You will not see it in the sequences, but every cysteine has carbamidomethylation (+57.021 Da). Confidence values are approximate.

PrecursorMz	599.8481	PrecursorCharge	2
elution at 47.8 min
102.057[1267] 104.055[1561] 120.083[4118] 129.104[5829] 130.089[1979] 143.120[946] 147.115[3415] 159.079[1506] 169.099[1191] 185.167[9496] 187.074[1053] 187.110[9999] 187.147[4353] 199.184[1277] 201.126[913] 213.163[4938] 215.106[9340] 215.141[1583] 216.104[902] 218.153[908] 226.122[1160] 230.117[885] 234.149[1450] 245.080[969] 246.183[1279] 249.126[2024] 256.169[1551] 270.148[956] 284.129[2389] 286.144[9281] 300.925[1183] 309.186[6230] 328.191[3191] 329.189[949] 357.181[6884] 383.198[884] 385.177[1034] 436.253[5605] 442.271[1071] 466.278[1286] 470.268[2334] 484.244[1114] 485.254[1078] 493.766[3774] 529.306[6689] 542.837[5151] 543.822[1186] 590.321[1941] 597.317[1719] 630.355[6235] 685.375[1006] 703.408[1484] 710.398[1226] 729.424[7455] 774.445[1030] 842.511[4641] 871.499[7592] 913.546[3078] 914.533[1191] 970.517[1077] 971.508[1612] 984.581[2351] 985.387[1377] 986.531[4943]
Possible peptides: {"DVAALVTPADVK": "very strong, 99%"}
Mods: none
Elemental formula: C53H91N13O18
Precursor mass error: +17.6 ppm
Cleavages seen: 8 of 11
Measured neutral mass: 1197.682 Da
Assignments: 147.115 y1; 246.183 y2; 529.306 y5; 630.355 y6; 729.424 y7; 842.511 y8; 913.546 y9; 984.581 y10; 215.106 b2; 286.144 b3; 357.181 b4; 470.268 b5; 129.104 y1-H2O; 130.089 y1-NH3; 187.110 a2; 329.189 a4; 442.271 a5; 256.169 int. AAL; 270.148 int. TPA; 284.129 int. PAD; 383.198 int. PADV; 385.177 int. TPAD

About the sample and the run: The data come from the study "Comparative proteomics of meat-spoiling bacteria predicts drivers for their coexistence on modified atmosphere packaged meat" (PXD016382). Sample conditions: material: bacterial cells; medium: meat simulation medium; time: exponential growth phase. Cleavage enzyme: trypsin. The peptide ions were fragmented by HCD; the mass spectrometer was Q Exactive HF-X.